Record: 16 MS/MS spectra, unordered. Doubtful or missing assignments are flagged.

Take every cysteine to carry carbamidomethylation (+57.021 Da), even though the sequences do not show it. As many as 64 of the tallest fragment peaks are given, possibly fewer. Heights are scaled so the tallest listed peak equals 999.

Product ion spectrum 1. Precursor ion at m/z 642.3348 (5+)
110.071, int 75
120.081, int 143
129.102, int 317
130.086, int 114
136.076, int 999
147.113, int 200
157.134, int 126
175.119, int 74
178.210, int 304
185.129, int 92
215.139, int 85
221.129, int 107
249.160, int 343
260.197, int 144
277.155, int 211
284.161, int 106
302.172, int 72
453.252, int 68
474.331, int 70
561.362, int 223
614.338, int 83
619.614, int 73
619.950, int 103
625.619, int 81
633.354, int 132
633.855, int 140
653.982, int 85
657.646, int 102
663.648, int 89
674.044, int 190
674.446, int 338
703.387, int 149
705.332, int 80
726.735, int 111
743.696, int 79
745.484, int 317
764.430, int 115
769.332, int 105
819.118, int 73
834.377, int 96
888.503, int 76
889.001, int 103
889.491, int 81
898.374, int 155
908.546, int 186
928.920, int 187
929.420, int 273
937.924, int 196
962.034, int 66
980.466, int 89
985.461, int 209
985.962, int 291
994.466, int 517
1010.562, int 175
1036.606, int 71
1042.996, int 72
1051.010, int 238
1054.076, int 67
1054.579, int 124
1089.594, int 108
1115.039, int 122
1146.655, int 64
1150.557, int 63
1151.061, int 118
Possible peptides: unidentified
Neutral mass: 3206.638 Da

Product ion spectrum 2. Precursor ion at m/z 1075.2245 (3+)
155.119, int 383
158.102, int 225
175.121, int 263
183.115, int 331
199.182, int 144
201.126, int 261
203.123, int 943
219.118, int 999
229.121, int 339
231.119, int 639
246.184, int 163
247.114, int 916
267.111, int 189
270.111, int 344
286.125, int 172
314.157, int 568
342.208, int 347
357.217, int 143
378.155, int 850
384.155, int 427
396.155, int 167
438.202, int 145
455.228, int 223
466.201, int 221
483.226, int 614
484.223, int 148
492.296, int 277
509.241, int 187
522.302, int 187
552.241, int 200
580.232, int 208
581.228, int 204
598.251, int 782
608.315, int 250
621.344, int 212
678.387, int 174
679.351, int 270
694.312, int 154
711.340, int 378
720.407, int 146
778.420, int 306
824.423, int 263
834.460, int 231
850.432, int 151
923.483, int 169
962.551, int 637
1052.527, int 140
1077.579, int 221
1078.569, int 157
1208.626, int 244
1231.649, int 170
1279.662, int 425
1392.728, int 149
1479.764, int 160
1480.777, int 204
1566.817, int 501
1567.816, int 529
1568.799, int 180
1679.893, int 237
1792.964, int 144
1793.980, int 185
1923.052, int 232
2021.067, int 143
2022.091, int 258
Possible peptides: unidentified
Neutral mass: 3222.652 Da

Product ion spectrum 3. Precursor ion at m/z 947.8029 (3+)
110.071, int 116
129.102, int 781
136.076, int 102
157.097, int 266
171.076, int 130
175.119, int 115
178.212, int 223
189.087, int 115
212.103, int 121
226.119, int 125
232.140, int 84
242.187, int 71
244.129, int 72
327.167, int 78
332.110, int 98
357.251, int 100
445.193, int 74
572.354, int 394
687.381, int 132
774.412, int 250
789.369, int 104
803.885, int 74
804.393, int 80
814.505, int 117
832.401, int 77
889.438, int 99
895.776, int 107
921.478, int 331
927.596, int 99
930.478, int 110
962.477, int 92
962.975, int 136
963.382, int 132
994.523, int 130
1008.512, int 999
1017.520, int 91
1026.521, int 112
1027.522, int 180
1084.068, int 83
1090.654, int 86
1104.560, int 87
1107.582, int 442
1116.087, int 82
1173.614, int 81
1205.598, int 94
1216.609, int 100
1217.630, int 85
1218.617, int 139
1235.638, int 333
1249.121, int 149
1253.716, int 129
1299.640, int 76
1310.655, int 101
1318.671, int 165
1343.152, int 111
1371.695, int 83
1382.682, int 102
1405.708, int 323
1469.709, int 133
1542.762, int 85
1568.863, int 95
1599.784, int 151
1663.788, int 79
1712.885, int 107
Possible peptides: {"GVSTSDEIKFLGHSM(ox)QVSFSDNLLGR at M+1": 0.99}
Calculated mass: 2839.3811 Da; Neutral mass: 2840.387 Da (M+1 peak)
Identified fragments: immonium H (110.071); a2 (129.102); b2 (157.097); internal-ST-H2O (171.076); y1 (175.119); internal-ST (189.087); b3-H2O (226.119); y2 (232.140); internal-IK (242.187); b3 (244.129); b4-H2O (327.167); internal-SDE (332.110); internal-SDEI (445.193); y5 (572.354); y6 (687.381); y7 (774.412); b8 (789.369); y14^2 (803.885); y14^2 iso1 (804.393); y15^2 (832.401); y8 (921.478); y17-CH4SO^2 (930.478); y17^2 (962.477); y17^2 iso1 (962.975); y18-CH4SO^2 (994.523); y9 (1008.512); y18-H2O^2 (1017.520); y18^2 (1026.521); y10 (1107.582); b12-H2O (1216.609); b12-H2O iso1 (1217.630); y11-NH3 (1218.617); y11 (1235.638); y12-CH4SO (1318.671); b13 (1371.695); y12 (1382.682); y13-CH4SO (1405.708); y13 (1469.709); y14-CH4SO (1542.762); y15-CH4SO (1599.784); y15 (1663.788); y16-CH4SO (1712.885)

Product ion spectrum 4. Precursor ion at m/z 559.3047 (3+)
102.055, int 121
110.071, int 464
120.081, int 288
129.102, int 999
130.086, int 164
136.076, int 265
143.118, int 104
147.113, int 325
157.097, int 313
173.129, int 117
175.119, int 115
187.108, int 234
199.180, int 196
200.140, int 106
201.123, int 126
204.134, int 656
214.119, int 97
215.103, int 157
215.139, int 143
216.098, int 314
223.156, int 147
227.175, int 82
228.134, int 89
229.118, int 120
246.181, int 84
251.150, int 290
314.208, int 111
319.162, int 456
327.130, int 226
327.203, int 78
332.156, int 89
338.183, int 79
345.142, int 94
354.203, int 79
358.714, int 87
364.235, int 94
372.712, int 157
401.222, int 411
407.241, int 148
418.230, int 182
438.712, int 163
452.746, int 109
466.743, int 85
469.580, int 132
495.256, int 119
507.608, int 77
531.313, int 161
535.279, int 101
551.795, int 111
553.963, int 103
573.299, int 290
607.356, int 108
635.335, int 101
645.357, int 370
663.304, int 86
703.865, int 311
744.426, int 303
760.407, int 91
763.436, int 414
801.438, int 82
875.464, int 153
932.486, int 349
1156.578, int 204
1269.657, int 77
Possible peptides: {"(ac)-LIHLSHGMVNLVDGK at M+1": 0.99}
Calculated mass: 1673.8923 Da; Neutral mass: 1674.892 Da (M+1 peak)
Identified fragments: immonium H (110.071); y1-H2O (129.102); y1-NH3 (130.086); y1 (147.113); y2-NH3 (187.108); y2 (204.134); y3 (319.162); internal-VNL (327.203); internal-HLS (338.183); internal-IHL (364.235); y7^2 (372.712); y4 (418.230); y9^2 (466.743); y13^3 (469.580); y5 (531.313); y10^2 (535.279); y12^2 (635.335); y6 (645.357); y13^2 (703.865); y7 (744.426); y14^2 (760.407); y8 (875.464); y9 (932.486); y11 (1156.578); y12 (1269.657)

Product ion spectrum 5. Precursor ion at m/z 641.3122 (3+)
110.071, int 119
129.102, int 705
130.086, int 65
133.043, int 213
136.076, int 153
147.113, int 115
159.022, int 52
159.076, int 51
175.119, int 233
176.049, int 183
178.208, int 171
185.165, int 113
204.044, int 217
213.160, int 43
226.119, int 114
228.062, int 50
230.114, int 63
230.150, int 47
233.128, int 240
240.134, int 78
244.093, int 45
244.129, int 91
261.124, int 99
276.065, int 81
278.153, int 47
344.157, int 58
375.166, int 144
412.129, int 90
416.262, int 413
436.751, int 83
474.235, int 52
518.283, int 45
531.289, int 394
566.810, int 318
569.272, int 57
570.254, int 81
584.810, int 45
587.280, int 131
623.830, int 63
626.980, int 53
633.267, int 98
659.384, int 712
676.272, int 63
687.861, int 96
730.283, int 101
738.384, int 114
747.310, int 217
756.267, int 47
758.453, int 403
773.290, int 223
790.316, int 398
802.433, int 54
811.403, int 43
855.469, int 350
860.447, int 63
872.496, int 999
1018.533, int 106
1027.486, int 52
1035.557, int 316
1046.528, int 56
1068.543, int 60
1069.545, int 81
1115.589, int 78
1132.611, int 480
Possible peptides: {"(ac)-CDKTGANPYNVKDQLR at M+1": 0.99}
Calculated mass: 1919.9160 Da; Neutral mass: 1920.915 Da (M+1 peak)
Identified fragments: immonium C(cam) (133.043); immonium Y (136.076); internal-TG (159.076); y1 (175.119); internal-TGA (230.114); internal-KT (230.150); internal-PY-CO (233.128); internal-DQ (244.093); internal-DK (244.129); internal-PY (261.124); internal-TGAN (344.157); internal-NPY (375.166); y3 (416.262); y7^2 (436.751); internal-PYNV (474.235); y8^2 (518.283); y4 (531.289); y9^2 (566.810); y10^2 (623.830); y5 (659.384); y12^2 (687.861); y13^2 (738.384); y6 (758.453); y14^2 (802.433); y7-NH3 (855.469); y7 (872.496); y8-NH3 (1018.533); y8 (1035.557); y9-NH3 (1115.589); y9 (1132.611)

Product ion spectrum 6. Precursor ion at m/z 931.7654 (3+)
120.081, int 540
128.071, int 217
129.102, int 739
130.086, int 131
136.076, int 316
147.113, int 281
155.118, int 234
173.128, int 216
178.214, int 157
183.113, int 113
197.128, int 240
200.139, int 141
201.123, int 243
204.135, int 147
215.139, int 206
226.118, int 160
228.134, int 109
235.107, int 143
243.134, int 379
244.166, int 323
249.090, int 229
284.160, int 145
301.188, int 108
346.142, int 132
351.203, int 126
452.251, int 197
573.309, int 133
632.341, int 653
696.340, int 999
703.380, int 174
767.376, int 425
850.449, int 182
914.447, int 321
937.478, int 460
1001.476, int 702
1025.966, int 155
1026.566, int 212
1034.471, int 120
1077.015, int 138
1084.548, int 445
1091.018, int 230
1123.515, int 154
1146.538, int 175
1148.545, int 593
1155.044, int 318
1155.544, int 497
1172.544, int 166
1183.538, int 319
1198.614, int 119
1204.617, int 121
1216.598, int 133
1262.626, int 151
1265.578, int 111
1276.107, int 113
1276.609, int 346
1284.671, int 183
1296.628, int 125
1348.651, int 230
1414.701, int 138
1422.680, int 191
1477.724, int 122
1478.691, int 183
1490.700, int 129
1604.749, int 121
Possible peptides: unidentified
Neutral mass: 2792.274 Da

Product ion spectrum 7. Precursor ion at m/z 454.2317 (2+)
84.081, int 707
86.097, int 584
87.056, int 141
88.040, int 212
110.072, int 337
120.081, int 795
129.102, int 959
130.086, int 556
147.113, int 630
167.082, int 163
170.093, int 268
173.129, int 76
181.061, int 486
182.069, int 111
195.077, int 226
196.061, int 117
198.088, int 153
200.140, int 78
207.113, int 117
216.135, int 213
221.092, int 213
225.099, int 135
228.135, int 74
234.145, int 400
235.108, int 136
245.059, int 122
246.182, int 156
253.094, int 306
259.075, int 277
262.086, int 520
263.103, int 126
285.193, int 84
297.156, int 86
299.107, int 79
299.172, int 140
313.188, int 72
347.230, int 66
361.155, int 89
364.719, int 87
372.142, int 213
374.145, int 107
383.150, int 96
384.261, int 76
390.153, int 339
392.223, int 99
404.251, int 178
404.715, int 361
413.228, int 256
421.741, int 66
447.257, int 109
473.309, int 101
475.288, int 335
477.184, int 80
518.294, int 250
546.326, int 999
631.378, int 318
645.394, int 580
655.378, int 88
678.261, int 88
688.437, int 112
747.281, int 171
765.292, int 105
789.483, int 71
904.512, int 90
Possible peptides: {"N(deam)M(ox)VAAGISK": 0.55, "NM(ox)VAAGISK at M+1": 0.45}
A deamidated peptide is hard to tell from a heavier isotope of the unmodified one.
Neutral mass: 906.449 Da
Identified fragments for the first candidate: immonium K-NH3 (84.081); immonium L/I (86.097); a1 (88.040); y1-H2O (129.102); y1-NH3 (130.086); y1 (147.113); y2-H2O (216.135); y2 (234.145); b2-H2O (245.059); internal-VAAG (299.172); internal-AAGI (313.188); y3 (347.230); y4 (404.251); y5 (475.288); y6 (546.326); y7 (645.394)

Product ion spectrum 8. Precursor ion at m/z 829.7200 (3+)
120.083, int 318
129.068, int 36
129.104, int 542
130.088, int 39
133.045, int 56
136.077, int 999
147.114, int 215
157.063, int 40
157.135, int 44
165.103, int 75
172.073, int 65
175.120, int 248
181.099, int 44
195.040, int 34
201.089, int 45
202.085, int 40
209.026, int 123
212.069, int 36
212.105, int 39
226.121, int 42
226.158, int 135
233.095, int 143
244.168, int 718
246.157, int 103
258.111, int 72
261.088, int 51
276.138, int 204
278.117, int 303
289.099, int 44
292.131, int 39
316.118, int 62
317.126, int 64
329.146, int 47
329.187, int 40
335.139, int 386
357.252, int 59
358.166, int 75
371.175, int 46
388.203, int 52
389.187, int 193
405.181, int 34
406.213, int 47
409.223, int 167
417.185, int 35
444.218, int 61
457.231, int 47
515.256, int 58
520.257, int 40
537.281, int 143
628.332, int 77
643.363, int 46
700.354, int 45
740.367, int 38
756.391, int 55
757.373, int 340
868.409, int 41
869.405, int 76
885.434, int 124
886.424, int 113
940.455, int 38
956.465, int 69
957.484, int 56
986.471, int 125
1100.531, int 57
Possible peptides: no confident match
Neutral mass: 2486.138 Da

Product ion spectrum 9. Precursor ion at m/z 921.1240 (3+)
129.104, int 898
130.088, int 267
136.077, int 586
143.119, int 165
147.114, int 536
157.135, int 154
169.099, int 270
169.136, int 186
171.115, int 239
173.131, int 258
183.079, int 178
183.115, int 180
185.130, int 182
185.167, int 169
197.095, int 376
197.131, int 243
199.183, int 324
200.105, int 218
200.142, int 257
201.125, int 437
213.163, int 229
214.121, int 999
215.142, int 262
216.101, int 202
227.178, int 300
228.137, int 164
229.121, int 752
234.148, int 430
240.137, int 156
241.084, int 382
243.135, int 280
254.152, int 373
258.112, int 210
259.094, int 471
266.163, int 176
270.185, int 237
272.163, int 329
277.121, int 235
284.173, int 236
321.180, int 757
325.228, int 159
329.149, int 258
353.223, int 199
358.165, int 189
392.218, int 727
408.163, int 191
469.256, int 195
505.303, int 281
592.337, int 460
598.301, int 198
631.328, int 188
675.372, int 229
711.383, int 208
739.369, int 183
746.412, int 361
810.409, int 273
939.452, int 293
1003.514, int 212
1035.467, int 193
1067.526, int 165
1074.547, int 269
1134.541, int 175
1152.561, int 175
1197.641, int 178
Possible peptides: {"LGTVMFEMSGVVEELAQEAM(ox)SLASSK at M+1": 0.98}
Calculated mass: 2759.3068 Da; Neutral mass: 2760.350 Da (M+1 peak)
Identified fragments: y1-H2O (129.104); y1-NH3 (130.088); a2 (143.119); y1 (147.114); b2 (171.115); y2 (234.148); b3-H2O (254.152); b3 (272.163); y3 (321.180); internal-AQE (329.149); b4-H2O (353.223); internal-VEE (358.165); y4 (392.218); internal-MFE (408.163); y5 (505.303); y6 (592.337); b6-H2O (631.328); y7-CH4SO (675.372); y7 (739.369); y8-CH4SO (746.412); y8 (810.409); y9 (939.452); y10-CH4SO (1003.514); b10-H2O (1035.467); y11-CH4SO (1074.547); b11-H2O (1134.541); b11 (1152.561)

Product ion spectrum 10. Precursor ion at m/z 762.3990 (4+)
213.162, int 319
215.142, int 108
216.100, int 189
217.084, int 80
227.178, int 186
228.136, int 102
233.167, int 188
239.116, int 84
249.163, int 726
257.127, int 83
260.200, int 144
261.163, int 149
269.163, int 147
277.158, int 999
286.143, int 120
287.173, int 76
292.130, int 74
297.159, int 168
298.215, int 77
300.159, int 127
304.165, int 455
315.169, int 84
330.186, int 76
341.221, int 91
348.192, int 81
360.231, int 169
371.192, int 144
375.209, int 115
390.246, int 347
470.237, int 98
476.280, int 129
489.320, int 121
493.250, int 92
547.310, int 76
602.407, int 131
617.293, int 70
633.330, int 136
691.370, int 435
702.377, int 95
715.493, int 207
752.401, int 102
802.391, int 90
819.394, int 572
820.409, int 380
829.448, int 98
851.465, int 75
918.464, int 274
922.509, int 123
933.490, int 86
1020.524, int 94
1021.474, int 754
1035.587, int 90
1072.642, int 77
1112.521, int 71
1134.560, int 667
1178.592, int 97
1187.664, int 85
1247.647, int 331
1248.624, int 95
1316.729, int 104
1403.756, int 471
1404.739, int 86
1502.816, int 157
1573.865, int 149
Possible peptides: unknown
Neutral mass: 3045.567 Da

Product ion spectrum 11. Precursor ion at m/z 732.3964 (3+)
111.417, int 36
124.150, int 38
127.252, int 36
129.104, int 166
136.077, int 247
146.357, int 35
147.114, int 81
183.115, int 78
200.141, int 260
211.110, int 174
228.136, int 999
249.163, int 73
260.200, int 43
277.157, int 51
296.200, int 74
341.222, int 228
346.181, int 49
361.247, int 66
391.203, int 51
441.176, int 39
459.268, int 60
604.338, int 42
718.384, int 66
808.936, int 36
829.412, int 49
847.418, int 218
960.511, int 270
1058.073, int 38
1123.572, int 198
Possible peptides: no reliable match
Neutral mass: 2194.167 Da

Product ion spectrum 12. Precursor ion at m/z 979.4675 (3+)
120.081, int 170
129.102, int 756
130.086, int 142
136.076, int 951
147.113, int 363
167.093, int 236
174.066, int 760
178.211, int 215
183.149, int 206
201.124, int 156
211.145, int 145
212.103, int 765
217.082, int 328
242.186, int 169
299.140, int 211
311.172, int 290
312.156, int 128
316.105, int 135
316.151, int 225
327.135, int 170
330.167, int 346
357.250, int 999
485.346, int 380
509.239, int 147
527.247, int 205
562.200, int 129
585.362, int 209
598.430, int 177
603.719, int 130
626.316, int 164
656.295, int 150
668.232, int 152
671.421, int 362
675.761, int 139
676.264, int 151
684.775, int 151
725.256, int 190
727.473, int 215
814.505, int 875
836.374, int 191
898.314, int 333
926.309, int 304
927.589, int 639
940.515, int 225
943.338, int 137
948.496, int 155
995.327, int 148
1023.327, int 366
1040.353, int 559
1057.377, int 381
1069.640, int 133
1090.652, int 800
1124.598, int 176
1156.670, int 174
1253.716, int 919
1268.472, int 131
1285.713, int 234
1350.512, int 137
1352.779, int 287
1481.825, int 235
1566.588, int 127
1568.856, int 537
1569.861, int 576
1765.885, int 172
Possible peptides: not identified
Neutral mass: 2935.381 Da

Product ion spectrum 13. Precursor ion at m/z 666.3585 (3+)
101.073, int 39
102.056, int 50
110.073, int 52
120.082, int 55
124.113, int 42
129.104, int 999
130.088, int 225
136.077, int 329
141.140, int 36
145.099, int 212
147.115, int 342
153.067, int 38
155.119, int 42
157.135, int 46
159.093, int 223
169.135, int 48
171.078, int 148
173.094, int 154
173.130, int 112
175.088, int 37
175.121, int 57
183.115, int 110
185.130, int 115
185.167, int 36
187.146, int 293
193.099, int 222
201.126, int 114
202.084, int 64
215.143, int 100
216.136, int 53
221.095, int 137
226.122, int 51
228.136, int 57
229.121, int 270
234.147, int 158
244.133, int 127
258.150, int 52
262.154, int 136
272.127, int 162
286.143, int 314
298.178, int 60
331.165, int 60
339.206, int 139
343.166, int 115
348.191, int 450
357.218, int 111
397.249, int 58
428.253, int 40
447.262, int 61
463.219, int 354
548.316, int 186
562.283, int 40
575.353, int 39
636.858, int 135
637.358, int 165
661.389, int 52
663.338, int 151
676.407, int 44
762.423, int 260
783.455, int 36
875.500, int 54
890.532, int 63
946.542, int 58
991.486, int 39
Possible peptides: no reliable match
Neutral mass: 1996.054 Da

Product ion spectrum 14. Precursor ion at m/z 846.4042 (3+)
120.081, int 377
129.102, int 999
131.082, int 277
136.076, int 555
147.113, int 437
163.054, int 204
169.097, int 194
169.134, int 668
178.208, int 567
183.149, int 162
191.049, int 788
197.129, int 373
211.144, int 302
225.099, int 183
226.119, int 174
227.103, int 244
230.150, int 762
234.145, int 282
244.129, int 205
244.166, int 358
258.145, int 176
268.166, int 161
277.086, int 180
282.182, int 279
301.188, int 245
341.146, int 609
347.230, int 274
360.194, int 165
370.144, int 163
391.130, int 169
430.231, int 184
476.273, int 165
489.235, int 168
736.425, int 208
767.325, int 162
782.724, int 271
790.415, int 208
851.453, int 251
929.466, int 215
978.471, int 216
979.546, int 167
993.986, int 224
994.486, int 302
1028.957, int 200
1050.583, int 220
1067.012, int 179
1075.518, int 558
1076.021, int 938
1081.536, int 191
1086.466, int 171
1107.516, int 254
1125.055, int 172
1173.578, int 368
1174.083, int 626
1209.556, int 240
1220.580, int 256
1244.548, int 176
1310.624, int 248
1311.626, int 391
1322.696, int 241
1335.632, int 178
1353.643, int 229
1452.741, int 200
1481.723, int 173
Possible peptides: {"(ac)-M(ox)PVYEYDKESNAAKDFLELSK at M+2": 0.99}
Calculated mass: 2534.1887 Da; Neutral mass: 2536.191 Da (M+2 peak)
Identified fragments: immonium F (120.081); y1-H2O (129.102); immonium Y (136.076); y1 (147.113); y2 (234.145); y3 (347.230); internal-PVY (360.194); y4 (476.273); internal-PVYE (489.235); y6 (736.425); internal-PVYEYD (767.325); y20^3 (782.724); y14^2 (790.415); y7 (851.453); y16^2 (929.466); y8 (979.546); y17^2 (993.986); y17^2 iso1 (994.486); y9 (1050.583); y18-NH3^2 (1067.012); y18^2 (1075.518); y18^2 iso1 (1076.021); y19^2 (1125.055); y20^2 (1173.578); y20^2 iso1 (1174.083); y12 (1322.696)

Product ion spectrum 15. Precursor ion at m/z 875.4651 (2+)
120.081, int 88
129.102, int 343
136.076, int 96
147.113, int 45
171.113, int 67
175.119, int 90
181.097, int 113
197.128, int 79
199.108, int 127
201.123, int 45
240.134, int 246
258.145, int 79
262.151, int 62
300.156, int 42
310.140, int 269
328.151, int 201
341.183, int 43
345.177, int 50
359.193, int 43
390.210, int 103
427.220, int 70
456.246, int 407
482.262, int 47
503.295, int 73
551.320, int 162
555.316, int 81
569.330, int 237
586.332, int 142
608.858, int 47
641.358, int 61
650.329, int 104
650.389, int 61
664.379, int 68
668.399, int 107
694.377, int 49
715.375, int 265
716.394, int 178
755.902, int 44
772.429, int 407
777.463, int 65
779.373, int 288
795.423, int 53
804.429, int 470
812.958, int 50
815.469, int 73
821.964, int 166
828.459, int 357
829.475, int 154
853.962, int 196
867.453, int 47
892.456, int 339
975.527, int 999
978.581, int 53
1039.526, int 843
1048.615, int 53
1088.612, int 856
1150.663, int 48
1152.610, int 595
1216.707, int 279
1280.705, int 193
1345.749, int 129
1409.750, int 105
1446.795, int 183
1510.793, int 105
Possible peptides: {"(ac)-VPTEKLFIEM(ox)IQSR at M+1": 0.99}
Calculated mass: 1747.9179 Da; Neutral mass: 1748.916 Da (M+1 peak)
Identified fragments: immonium F (120.081); y1 (175.119); y2 (262.151); internal-PTE-H2O (310.140); internal-PTE (328.151); internal-TEK-H2O (341.183); internal-TEK (359.193); y3 (390.210); internal-PTEK (456.246); y4 (503.295); internal-PTEKL (569.330); y5-CH4SO (586.332); y5 (650.329); y6-CH4SO (715.375); internal-PTEKLF (716.394); y12^2 (755.902); y13-CH4SO^2 (772.429); y6 (779.373); y13-H2O^2 (795.423); y13^2 (804.429); y7-CH4SO (828.459); y7-CH4SO iso1 (829.475); y7 (892.456); y8-CH4SO (975.527); y8 (1039.526); y9-CH4SO (1088.612); y9 (1152.610); y10-CH4SO (1216.707); y10 (1280.705); y11-CH4SO (1345.749); y11 (1409.750); y12-CH4SO (1446.795); y12 (1510.793)

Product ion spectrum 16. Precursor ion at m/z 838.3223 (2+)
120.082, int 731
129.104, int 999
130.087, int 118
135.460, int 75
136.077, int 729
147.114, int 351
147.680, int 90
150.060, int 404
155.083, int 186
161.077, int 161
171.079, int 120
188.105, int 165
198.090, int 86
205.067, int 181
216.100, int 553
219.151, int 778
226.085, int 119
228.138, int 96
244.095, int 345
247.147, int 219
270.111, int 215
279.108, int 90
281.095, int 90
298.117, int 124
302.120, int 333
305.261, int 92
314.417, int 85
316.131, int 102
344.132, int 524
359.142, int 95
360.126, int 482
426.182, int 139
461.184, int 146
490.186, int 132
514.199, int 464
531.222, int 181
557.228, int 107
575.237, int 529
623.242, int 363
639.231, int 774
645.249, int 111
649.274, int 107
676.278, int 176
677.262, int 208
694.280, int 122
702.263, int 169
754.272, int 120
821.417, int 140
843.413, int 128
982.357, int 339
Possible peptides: no reliable match
Neutral mass: 1674.630 Da

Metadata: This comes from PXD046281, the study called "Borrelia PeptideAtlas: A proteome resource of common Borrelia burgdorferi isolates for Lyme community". The sample was obtained from Borreliella burgdorferi.